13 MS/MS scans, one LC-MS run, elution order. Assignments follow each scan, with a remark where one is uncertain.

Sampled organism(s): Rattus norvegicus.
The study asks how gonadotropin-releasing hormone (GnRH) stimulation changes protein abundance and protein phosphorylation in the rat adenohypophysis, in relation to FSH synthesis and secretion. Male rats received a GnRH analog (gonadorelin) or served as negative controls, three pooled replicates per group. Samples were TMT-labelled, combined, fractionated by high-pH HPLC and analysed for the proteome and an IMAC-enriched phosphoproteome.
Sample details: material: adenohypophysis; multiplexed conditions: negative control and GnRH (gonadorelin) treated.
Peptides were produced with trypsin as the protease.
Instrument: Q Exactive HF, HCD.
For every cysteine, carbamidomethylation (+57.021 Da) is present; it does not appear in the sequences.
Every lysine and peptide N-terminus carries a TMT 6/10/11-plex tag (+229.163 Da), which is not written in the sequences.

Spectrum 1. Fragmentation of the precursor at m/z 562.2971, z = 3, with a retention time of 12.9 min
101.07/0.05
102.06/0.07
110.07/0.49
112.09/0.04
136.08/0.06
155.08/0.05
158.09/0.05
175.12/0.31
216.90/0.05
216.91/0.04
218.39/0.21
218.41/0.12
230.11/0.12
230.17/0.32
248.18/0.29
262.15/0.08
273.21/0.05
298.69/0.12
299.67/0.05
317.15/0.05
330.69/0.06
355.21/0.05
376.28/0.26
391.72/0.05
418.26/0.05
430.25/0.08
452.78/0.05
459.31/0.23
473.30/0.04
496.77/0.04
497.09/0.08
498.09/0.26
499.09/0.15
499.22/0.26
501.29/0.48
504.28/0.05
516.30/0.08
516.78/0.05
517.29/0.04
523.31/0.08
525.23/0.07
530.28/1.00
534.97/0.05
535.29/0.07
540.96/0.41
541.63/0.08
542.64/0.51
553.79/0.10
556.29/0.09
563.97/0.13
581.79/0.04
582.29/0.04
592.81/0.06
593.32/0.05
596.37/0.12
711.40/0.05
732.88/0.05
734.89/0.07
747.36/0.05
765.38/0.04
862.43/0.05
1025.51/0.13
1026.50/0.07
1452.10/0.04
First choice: EAAPPGSADHM(+15.99)K (0.90)
Matched peaks:
y1 376.28
y2 523.31
y3++ 330.69
y9++ 592.81
b2 430.25
b3 501.29
b9 1025.51
b10++ 581.79
y2-CH4SO 459.31
y3-CH4SO 596.37
y3-CH4SO++ 298.69
y4-CH4SO 711.40
a3 473.30
prec-CH4SO+++ 540.96
prec-H2O+++ 556.29
int PPGSAD 525.23
imm(E) 102.06
imm(H) 110.07
whole tag 230.17
b10++ isotope 582.29

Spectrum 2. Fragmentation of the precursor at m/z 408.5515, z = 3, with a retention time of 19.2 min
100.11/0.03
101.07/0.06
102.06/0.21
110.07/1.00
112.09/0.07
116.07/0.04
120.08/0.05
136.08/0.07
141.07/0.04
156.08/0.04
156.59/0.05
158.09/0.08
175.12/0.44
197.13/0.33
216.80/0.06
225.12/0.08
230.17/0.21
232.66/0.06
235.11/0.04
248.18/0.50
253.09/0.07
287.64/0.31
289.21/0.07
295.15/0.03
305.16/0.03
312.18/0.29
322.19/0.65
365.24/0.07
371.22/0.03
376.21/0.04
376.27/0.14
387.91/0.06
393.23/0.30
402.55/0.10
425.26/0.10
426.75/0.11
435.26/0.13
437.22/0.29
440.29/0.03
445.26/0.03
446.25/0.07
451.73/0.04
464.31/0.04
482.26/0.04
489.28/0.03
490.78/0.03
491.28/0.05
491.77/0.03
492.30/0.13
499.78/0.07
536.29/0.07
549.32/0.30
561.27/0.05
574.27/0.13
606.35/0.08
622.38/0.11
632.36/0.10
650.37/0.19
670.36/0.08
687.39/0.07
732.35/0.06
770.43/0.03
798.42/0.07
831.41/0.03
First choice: YVGTHDFR (0.99)
Matched peaks:
y1 175.12
y2 322.19
y3 437.22
y4 574.27
y4++ 287.64
y6 732.35
y7 831.41
b1 393.23
b2 492.30
b3 549.32
b4 650.37
b6++ 451.73
y1-NH3 158.09
y2-NH3 305.16
b4-H2O 632.36
a1 365.24
a2 464.31
a4 622.38
prec-H2O+++ 402.55
int HD 253.09
imm(H) 110.07
imm(R-NH3) 112.09
imm(F) 120.08
imm(Y) 136.08
whole tag 230.17

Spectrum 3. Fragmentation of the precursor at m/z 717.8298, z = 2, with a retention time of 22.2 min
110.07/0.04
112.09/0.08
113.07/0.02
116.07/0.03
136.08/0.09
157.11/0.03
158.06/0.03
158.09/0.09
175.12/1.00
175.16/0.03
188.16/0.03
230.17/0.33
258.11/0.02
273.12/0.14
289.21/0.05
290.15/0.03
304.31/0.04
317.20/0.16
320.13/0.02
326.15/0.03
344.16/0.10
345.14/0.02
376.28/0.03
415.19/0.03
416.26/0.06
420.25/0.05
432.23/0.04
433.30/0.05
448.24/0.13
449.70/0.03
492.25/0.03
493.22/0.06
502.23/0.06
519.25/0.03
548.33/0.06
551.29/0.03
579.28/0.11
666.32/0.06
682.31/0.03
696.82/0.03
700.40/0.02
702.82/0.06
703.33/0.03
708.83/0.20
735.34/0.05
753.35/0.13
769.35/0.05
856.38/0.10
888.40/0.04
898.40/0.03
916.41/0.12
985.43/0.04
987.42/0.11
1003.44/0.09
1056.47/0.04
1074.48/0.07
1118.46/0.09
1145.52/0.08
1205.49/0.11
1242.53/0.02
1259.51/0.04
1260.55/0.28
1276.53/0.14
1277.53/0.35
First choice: SMMSSYSAADR (0.99)
Matched peaks:
y1 175.12
y2 290.15
y4 432.23
y5 519.25
y7 769.35
y8 856.38
y9 987.42
y10 1118.46
b1 317.20
b2 448.24
b3 579.28
b4 666.32
b5 753.35
b6 916.41
b7 1003.44
b8 1074.48
b9 1145.52
b10 1260.55
y1-H2O 157.11
y1-NH3 158.09
y2-NH3 273.12
y3-NH3 344.16
y4-NH3 415.19
y5-NH3 502.23
b5-H2O 735.34
b6-H2O 898.40
b7-H2O 985.43
b8-H2O 1056.47
b10-H2O 1242.53
a1 289.21
a2 420.25
a3 551.29
prec-H2O++ 708.83
int AAD 258.11
imm(R-NH3) 112.09
imm(Y) 136.08
whole tag 230.17

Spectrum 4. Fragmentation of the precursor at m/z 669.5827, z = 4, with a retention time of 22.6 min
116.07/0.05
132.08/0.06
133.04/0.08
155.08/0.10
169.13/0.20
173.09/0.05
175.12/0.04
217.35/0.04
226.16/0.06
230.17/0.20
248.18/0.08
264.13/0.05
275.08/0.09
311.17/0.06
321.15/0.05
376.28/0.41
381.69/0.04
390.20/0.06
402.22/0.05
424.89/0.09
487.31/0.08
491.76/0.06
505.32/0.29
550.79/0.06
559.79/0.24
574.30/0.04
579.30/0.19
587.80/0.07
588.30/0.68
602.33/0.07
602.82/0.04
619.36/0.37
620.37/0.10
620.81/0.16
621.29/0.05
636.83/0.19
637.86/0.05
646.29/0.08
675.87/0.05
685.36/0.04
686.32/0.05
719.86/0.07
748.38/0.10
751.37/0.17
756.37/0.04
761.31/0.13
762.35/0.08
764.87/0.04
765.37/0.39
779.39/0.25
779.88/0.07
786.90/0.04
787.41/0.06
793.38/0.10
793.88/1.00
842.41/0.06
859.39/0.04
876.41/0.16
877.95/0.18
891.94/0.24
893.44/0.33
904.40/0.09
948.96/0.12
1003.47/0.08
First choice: GDEDDKGPPCGPVNCNEK (0.99)
Matched peaks:
y1 376.28
y2 505.32
y3 619.36
y4 779.39
y4++ 390.20
y5 893.44
b2 402.22
b4 646.29
b5 761.31
b6++ 559.79
b7++ 588.30
b8++ 636.83
b9++ 685.36
b10++ 765.37
b11++ 793.88
b12++ 842.41
b13++ 891.94
b14++ 948.96
y2-H2O 487.31
y3-NH3 602.33
y4-NH3++ 381.69
y5-NH3 876.41
b6-H2O++ 550.79
b7-H2O++ 579.30
b10-H2O++ 756.37
int GP 155.08
int NC 275.08
int PVN 311.17
imm(C(cam)) 133.04
whole tag 230.17

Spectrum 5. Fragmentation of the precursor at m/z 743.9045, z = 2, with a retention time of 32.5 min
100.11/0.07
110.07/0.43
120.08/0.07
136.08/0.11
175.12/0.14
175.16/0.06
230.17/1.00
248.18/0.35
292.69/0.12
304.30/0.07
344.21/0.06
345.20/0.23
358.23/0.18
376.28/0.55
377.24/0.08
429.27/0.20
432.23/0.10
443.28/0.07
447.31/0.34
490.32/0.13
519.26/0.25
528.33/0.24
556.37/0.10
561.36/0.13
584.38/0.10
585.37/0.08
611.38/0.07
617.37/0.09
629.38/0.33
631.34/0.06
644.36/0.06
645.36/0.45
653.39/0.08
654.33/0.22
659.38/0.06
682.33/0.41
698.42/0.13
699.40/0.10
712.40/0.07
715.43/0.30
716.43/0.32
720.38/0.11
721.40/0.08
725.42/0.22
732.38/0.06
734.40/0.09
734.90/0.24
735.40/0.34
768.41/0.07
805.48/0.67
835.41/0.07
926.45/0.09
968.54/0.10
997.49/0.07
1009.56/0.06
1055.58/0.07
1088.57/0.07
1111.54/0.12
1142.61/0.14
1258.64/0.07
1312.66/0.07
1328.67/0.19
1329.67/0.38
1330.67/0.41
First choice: DSSYPFANK (0.99)
Matched peaks:
y1 376.28
y2 490.32
y3 561.36
y5 805.48
y6 968.54
y7 1055.58
y8 1142.61
b1 345.20
b2 432.23
b3 519.26
b4 682.33
b6 926.45
b7 997.49
b8 1111.54
prec-H2O++ 734.90
prec-NH3++ 735.40
imm(F) 120.08
imm(Y) 136.08
whole tag 230.17

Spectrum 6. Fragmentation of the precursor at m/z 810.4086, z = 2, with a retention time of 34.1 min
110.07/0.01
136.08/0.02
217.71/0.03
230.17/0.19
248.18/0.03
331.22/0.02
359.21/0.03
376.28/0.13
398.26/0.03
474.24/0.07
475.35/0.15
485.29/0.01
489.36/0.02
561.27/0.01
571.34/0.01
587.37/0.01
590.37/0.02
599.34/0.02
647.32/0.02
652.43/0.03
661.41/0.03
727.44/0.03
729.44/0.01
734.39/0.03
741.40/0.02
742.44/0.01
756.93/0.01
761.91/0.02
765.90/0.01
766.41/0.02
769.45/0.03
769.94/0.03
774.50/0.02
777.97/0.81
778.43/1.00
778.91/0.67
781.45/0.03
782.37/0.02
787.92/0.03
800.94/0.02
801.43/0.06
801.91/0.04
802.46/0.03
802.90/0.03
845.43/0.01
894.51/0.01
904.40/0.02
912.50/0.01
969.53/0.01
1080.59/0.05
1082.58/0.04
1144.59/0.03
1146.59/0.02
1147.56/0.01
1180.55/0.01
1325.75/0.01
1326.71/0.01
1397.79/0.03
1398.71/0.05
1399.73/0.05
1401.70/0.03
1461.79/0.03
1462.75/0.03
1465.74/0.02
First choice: EDSM(+15.99)MEYLK (0.80); alternatively EDSMM(+15.99)EYLK (0.10)
These differ only in where the modification sits.
Matched peaks (first sequence):
y1 376.28
y2 489.36
y3 652.43
y4 781.45
y5 912.50
y7 1146.59
b1 359.21
b2 474.24
b3 561.27
y7-CH4SO 1082.58
b6-CH4SO 904.40
b8-CH4SO 1180.55
a1 331.22
imm(Y) 136.08
whole tag 230.17

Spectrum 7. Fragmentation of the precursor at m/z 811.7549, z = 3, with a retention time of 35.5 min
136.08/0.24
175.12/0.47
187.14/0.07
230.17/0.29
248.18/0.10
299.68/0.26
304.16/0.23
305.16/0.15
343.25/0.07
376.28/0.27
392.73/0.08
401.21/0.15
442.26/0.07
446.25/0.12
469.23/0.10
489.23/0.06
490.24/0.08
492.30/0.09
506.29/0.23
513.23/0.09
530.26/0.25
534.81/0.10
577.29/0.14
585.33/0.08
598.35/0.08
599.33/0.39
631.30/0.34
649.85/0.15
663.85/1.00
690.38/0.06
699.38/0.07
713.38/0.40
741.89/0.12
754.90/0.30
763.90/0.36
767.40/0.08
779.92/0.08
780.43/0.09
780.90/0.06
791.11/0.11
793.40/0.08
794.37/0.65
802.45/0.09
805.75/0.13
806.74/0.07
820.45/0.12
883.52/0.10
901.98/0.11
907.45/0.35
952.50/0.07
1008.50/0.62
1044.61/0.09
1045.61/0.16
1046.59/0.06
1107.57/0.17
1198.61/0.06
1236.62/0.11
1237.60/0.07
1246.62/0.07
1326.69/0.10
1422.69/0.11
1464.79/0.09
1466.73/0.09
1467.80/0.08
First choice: RPDVSVQGEEVTLYTPEER (0.98)
Matched peaks:
y1 175.12
y2 304.16
y4 530.26
y5 631.30
y6 794.37
y7 907.45
y8 1008.50
y9 1107.57
y10 1236.62
y12 1422.69
b3 598.35
b3++ 299.68
b5++ 392.73
b6 883.52
b6++ 442.26
b7++ 506.29
b8++ 534.81
b9++ 599.33
b10 1326.69
b10++ 663.85
b11++ 713.38
b12++ 763.90
b13++ 820.45
b14++ 901.98
b15++ 952.50
y4-NH3 513.23
b12-H2O++ 754.90
prec-H2O+++ 805.75
imm(Y) 136.08
whole tag 230.17

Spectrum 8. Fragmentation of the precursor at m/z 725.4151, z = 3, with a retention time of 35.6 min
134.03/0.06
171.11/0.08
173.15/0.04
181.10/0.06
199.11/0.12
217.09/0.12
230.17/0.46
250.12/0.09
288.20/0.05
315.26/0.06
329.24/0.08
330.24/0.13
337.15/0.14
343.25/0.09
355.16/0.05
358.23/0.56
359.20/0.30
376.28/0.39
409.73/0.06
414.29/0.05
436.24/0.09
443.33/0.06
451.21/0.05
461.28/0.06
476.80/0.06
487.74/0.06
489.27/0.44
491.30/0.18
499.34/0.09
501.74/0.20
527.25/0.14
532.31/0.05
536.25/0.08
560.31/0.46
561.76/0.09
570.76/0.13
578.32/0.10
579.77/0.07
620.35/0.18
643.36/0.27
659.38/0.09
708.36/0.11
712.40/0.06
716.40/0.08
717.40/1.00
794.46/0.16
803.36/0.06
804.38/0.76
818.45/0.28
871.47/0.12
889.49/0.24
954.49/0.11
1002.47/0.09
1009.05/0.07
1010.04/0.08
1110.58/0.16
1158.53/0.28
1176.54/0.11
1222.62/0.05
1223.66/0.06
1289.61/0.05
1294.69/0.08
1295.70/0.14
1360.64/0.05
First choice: EHVKPLFNMEDK (0.90)
Matched peaks:
y1 376.28
y2 491.30
y3 620.35
y8 1222.62
b4++ 476.80
whole tag 230.17

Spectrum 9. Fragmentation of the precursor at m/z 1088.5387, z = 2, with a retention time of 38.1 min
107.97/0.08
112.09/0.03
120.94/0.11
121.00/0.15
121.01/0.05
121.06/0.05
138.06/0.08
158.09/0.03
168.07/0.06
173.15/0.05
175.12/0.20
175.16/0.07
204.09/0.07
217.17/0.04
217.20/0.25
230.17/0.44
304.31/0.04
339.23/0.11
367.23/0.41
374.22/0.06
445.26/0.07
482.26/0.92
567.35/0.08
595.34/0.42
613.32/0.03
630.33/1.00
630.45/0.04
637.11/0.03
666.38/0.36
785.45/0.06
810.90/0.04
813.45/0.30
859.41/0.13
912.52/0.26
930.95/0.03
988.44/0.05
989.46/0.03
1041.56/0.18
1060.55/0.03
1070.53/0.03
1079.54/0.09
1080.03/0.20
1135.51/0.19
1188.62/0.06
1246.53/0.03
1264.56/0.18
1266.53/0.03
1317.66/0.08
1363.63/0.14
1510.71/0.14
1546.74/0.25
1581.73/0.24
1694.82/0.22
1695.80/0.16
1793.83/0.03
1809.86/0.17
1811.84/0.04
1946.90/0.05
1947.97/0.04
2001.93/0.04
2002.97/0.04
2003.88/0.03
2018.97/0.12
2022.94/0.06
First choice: HDIAFVEFENDGQAGAAR (0.99)
Matched peaks:
y1 175.12
y4 374.22
y5 445.26
y7 630.33
y9 859.41
y10 988.44
y11 1135.51
y12 1264.56
y13 1363.63
y14 1510.71
y15 1581.73
y16 1694.82
y17 1809.86
b1 367.23
b2 482.26
b3 595.34
b4 666.38
b5 813.45
b6 912.52
b7 1041.56
b8 1188.62
b9 1317.66
b11 1546.74
b17 2001.93
y1-NH3 158.09
y7-NH3 613.32
a1 339.23
a3 567.35
a5 785.45
prec-H2O++ 1079.54
prec-NH3++ 1080.03
imm(R-NH3) 112.09
whole tag 230.17

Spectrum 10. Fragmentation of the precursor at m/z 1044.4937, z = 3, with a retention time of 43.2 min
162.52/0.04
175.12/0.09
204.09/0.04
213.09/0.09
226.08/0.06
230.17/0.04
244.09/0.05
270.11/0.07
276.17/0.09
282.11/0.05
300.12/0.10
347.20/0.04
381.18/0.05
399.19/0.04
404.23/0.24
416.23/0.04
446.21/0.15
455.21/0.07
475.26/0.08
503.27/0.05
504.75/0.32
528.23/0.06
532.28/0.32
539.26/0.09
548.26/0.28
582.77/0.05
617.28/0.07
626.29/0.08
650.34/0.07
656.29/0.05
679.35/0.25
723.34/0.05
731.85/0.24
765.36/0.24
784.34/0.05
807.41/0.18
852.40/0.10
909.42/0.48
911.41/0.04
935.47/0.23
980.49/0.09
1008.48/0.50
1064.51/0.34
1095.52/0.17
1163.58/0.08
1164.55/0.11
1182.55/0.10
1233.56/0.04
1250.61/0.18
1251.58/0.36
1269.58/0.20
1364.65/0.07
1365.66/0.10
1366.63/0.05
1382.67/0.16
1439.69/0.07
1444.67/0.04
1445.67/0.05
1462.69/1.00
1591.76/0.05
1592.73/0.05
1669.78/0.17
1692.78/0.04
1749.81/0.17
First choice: GESFDSGVSSSIGTEPDSVEQQFGAGATR (0.99)
Matched peaks:
y1 175.12
y2 276.17
y3 347.20
y4 404.23
y5 475.26
y6 532.28
y7 679.35
y8 807.41
y9 935.47
y10 1064.51
y11 1163.58
y12 1250.61
y14 1462.69
y14++ 731.85
y16 1692.78
y17 1749.81
b2 416.23
b3 503.27
b4 650.34
b5 765.36
b6 852.40
b7 909.42
b8 1008.48
b9 1095.52
b10 1182.55
b11 1269.58
b12 1382.67
b13 1439.69
b15 1669.78
y14-NH3 1445.67
y14-NH3++ 723.34
b11-H2O 1251.58
b12-H2O 1364.65
a8 980.49
int PD 213.09
int PDS-H2O 282.11
int PDS 300.12
int PDSV 399.19
int PDSVE 528.23
int PDSVEQ 656.29
whole tag 230.17
b12-H2O isotope 1365.66

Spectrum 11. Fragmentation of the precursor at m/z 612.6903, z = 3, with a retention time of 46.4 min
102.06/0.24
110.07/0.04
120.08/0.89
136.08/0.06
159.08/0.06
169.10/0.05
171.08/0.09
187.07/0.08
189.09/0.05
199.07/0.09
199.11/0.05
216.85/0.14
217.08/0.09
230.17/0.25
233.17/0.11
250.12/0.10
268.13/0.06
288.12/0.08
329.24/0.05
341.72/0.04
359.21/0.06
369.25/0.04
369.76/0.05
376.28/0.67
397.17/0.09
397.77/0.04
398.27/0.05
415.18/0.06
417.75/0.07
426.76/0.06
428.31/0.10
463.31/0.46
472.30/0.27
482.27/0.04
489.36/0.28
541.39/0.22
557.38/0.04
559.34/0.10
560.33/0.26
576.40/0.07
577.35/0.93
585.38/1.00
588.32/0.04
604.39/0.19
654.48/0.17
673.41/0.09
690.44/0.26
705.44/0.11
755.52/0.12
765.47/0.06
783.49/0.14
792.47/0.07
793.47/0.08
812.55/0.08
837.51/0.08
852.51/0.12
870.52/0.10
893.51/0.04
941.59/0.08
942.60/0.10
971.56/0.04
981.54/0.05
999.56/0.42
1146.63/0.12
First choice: EIIPTSEFINSK (0.99)
Matched peaks:
y1 376.28
y2 463.31
y3 577.35
y4 690.44
y5 837.51
b1 359.21
b2 472.30
b3 585.38
b5 783.49
b6 870.52
b7 999.56
b8 1146.63
y3-H2O 559.34
y3-NH3 560.33
y4-NH3 673.41
b5-H2O 765.47
b6-H2O 852.51
a3 557.38
a7 971.56
int TS-H2O 171.08
int TS 189.09
int SE-H2O 199.07
int PT 199.11
int SE 217.08
int PTSE 415.18
imm(E) 102.06
imm(F) 120.08
whole tag 230.17
Probable second peptide in the scan: VVLLTGETSTDLK (3+, m/z 612.04): b2 428.31, y2 489.36, b3 541.39, y3 604.39, b4 654.48, y4 705.44, b5 755.52, y5 792.47, b6 812.55, y6 893.51, b7 941.59

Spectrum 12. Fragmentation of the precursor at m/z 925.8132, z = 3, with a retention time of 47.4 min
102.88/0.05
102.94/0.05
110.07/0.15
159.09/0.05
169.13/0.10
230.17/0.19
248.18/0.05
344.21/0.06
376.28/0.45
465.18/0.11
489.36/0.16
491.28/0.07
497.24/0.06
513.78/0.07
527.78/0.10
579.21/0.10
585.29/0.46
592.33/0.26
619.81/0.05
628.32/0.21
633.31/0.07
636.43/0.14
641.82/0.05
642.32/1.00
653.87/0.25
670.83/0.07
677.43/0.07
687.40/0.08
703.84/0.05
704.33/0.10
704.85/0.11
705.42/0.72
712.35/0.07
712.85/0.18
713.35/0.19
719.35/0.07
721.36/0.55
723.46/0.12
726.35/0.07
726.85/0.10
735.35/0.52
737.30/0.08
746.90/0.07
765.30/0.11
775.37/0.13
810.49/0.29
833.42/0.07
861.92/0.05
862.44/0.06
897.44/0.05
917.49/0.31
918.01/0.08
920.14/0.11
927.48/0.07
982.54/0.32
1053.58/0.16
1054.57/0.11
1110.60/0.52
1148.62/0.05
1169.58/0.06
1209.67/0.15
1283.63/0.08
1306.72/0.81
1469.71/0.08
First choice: NFTIPDHDNWPVGAGDSSFIK (0.99)
Matched peaks:
y1 376.28
y2 489.36
y3 636.43
y4 723.46
y5 810.49
y7 982.54
y8 1053.58
y9 1110.60
y10 1209.67
y11 1306.72
y11++ 653.87
y12++ 746.90
b1 344.21
b2 491.28
b3 592.33
b4 705.42
b6 917.49
b7++ 527.78
b8 1169.58
b8++ 585.29
b9 1283.63
b9++ 642.32
b10 1469.71
b10++ 735.35
b12++ 833.42
b13++ 861.92
b14++ 897.44
b4-H2O 687.40
b9-H2O++ 633.31
b10-H2O++ 726.35
b10-NH3++ 726.85
b11-NH3++ 775.37
prec-NH3+++ 920.14
int PDHD 465.18
int PVGAGD 497.24
int PDHDN 579.21
int PDHDNW 765.30
imm(H) 110.07
imm(W) 159.09
whole tag 230.17

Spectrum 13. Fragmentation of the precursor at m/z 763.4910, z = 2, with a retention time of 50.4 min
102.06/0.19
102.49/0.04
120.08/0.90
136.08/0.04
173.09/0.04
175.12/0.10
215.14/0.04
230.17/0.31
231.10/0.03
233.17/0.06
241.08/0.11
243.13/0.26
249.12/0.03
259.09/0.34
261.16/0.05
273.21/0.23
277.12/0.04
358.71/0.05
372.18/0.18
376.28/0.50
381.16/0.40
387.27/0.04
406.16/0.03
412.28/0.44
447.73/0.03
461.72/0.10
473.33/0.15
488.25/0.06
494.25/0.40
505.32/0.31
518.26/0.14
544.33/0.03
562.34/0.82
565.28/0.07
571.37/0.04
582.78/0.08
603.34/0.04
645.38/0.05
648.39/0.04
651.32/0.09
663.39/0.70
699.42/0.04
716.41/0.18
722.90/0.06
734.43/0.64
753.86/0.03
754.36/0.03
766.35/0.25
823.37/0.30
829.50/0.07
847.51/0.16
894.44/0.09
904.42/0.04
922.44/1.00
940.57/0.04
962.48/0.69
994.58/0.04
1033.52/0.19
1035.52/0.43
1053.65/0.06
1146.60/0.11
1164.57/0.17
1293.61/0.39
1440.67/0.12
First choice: DLLQQLLPK (0.90)
Matched peaks:
y1 376.28
y2 473.33
b3 571.37
b4 699.42
b6 940.57
b7 1053.65
whole tag 230.17